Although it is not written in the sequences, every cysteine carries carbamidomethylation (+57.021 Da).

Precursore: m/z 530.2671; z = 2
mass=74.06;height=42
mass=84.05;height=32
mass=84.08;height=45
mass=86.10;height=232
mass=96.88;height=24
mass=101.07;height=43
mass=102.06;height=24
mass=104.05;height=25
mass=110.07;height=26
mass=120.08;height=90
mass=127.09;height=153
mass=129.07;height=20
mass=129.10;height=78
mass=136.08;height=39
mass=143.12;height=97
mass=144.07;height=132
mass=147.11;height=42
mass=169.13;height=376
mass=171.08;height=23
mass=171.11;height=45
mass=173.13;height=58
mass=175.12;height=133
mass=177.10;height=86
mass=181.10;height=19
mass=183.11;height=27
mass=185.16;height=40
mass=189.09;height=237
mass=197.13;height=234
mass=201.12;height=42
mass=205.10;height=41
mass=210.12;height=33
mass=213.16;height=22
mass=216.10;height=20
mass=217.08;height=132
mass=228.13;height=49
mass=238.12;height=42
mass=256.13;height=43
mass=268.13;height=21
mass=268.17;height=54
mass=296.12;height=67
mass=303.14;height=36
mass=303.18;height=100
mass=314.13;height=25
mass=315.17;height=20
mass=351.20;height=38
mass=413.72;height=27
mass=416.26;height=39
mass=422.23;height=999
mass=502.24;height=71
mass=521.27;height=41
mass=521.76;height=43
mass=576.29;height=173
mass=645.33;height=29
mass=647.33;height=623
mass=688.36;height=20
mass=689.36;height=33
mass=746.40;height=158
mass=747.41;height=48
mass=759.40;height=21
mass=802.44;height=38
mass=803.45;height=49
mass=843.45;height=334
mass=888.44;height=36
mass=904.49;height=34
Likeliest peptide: DTPVACLQR
Posterior probability: 99%
Also possible: -
Molecular formula: C43H74N14O15S; Mass error: +1.7 ppm
Matched peaks:
175.12 y1
303.18 y2
416.26 y3
576.29 y4
647.33 y5
746.40 y6
843.45 y7
422.23 y7^2+
217.08 b2
314.13 b3
413.72 y7-17^2+
296.12 b3-18
189.09 a2
143.12 internal VA-28
169.13 internal PV-28
171.11 internal VA
197.13 internal PV
268.17 internal PVA
74.06 imm(T)
84.05 imm(Q-17)
86.10 imm(L/I)
101.07 imm(Q)

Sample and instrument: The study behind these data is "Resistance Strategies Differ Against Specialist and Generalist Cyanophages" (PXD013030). Sample details: organism: Synechococcus; treatment: cyanophage infection. Proteins were proteolysed with trypsin. How were the spectra acquired? On Q Exactive, using HCD.